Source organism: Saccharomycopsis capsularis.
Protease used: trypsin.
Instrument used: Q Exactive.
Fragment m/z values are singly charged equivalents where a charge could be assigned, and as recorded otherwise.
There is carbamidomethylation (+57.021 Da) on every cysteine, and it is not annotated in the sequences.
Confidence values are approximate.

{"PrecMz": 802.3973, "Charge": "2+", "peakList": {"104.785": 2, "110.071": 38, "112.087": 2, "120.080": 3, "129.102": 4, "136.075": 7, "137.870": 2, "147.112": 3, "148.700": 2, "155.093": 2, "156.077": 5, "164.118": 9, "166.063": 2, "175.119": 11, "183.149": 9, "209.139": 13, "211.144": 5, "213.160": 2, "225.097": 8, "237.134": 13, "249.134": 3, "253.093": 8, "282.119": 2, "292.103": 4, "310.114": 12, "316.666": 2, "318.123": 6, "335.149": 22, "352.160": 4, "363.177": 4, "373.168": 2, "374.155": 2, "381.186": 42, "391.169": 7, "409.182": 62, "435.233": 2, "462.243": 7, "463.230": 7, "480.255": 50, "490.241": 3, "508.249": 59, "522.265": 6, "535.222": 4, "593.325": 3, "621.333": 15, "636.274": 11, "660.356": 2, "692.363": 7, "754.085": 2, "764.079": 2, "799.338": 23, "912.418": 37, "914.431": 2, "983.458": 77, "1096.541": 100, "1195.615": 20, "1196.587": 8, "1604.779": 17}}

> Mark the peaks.
| m/z | ion |
|---|---|
| 110.071 | H immonium |
| 112.087 | R-NH3 immonium |
| 129.102 | a2 |
| 136.075 | Y immonium |
| 175.119 | y1 |
| 209.139 | int HV-CO |
| 213.160 | int VI |
| 225.097 | int DH-CO |
| 237.134 | int HV |
| 253.093 | int DH |
| 310.114 | int GDH |
| 318.123 | y2-NH3 |
| 335.149 | y2 |
| 352.160 | int DHV |
| 381.186 | a4 |
| 391.169 | b4-H2O |
| 409.182 | b4 |
| 480.255 | a5 |
| 490.241 | b5-H2O |
| 508.249 | b5 |
| 535.222 | y4 |
| 621.333 | b6 |
| 636.274 | y5 |
| 799.338 | y6 |
| 912.418 | y7 |
| 983.458 | y8 |
| 1096.541 | y9 |
| 1195.615 | y10 |

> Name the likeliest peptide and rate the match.
VGDHVIALYTAECR
Reliability: 0.99

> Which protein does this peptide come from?
S-(hydroxymethyl)glutathione dehydrogenase (DASC09_012370, A0AAV5QGK2, Saccharomycopsis crataegensis), residues 91 to 104.